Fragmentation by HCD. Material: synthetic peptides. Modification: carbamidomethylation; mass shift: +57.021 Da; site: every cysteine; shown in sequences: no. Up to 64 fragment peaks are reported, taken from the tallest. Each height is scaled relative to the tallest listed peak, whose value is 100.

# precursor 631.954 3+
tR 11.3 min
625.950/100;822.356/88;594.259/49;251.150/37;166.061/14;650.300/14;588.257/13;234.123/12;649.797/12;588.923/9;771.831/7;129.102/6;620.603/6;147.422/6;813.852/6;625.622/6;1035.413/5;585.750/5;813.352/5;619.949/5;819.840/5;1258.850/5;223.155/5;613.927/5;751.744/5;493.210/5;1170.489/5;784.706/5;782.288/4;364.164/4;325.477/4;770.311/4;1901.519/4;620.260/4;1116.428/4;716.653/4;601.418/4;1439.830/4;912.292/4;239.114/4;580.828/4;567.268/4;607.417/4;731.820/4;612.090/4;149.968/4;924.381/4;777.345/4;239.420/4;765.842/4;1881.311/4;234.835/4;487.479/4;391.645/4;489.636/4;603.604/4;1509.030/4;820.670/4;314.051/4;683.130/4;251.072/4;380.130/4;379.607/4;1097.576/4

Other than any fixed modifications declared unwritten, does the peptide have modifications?
No modifications to list.

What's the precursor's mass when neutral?
Mass (neutral) 1892.840 Da, computed as (m/z − 1.00728) × 3.

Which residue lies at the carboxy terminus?
The residue is lysine (K).

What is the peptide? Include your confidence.
1. IHTEDKPYKCEECGK, probability 99%

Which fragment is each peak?
129.10 = y1-H2O; 223.16 = a2; 239.11 = int HT; 251.15 = b2; 364.16 = y3; 391.65 = y6++; 493.21 = y4; 585.75 = y9++; 594.26 = y14+++; 625.95 = prec-H2O+++; 649.80 = y10++; 650.30 = y10++ M+1; 765.84 = b12++; 771.83 = y12++; 782.29 = y6; 813.35 = y13-H2O++; 813.85 = y13-NH3++; 822.36 = y13++; 1170.49 = y9